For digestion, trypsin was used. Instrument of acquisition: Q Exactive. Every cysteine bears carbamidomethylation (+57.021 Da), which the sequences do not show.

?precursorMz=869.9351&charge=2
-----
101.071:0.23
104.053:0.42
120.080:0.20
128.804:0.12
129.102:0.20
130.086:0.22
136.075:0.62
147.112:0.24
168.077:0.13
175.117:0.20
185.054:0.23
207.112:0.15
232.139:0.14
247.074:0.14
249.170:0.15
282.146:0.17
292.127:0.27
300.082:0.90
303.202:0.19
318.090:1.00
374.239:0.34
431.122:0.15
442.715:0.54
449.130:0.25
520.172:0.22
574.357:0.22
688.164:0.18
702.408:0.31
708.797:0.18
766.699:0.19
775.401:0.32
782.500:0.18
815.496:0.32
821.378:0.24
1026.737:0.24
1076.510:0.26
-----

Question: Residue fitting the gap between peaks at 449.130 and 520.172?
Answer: That is a gap of 71.042, so it matches alanine (A) (residue mass 71.037).

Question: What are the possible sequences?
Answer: DSDMAYQLIQSIAGVK
Assignment confidence: 0.99

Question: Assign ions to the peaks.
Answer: 101.071 (immonium Q); 104.053 (immonium M); 129.102 (y1-H2O); 130.086 (y1-NH3); 136.075 (immonium Y); 147.112 (y1); 185.054 (b2-H2O); 247.074 (internal DM); 292.127 (internal YQ); 300.082 (b3-H2O); 303.202 (y3); 318.090 (b3); 374.239 (y4); 431.122 (b4-H2O); 449.130 (b4); 520.172 (b5); 574.357 (y6); 702.408 (y7); 815.496 (y8)

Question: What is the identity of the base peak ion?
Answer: The peak at m/z 318.090 comes from b3, that is, the first 3 residues (DSD), charge 1+.

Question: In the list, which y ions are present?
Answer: y1, y3, y4, y6, y7 and y8.

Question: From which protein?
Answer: Uncharacterized protein (HMPREF9195_01285, A0AA87NTA3, Treponema medium), residues 249 to 264.